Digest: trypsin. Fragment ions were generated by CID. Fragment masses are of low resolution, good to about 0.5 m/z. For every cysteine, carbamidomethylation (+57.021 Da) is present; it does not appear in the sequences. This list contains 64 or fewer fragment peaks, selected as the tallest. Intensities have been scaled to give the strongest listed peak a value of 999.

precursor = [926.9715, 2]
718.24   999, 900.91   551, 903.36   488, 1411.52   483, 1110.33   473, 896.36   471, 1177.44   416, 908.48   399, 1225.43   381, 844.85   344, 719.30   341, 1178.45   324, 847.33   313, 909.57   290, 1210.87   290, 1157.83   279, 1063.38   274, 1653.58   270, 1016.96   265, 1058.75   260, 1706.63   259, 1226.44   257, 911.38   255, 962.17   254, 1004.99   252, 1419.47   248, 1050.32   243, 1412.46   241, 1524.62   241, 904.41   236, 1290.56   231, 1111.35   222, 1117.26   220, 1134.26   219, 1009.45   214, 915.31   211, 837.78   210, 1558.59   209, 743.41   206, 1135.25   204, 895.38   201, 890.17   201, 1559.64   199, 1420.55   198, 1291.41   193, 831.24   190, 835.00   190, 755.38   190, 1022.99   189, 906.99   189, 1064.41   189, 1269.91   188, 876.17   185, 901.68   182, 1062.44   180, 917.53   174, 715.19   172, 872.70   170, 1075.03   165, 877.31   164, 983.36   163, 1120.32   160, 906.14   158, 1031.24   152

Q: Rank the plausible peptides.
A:
#1 AKELWDTLYQLETDK	99%

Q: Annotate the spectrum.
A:
* 896.36 = y7
* 1009.45 = y8
* 1110.33 = y9
* 1225.43 = y10
* 1411.52 = y11
* 1524.62 = y12
* 1653.58 = y13
* 743.41 = b6
* 1120.32 = b9
* 1706.63 = b14
* 715.19 = a6 or y6-H2O
* 1111.35 = y9 isotope
* 1226.44 = y10 isotope
* 1412.46 = y11 isotope

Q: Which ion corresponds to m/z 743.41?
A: m/z 743.41: b6, the first 6 residues (AKELWD), charge 1+.

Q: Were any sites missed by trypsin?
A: No cut occurred after K2, so the count is 1.